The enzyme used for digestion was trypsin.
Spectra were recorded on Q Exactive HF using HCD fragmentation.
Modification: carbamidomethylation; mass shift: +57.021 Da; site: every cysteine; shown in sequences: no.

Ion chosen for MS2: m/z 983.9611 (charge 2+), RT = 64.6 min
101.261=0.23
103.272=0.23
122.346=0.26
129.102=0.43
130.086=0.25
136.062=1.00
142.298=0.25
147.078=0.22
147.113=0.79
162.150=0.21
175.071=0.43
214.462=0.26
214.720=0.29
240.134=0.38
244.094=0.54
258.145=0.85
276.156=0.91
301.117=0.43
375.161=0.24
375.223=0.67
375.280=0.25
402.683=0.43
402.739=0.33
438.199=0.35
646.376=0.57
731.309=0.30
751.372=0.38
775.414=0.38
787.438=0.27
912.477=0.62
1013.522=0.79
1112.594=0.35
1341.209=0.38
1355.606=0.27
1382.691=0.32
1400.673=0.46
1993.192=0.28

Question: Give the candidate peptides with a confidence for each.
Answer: SSSGFTCQVTHEGTIVEK (0.99)

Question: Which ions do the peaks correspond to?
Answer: 129.102: y1-H2O | 130.086: y1-NH3 | 147.078: a2 | 147.113: y1 | 175.071: b2 | 244.094: b3-H2O | 258.145: y2-H2O | 276.156: y2 | 301.117: b4-H2O | 375.223: y3 | 646.376: y6 | 731.309: b14-H2O^2 | 751.372: y13^2 | 775.414: y7 | 912.477: y8 | 1013.522: y9 | 1112.594: y10 | 1400.673: y12

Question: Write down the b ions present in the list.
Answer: b2.

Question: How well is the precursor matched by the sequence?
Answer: The expected m/z is 983.9624, making the error -1.3 ppm.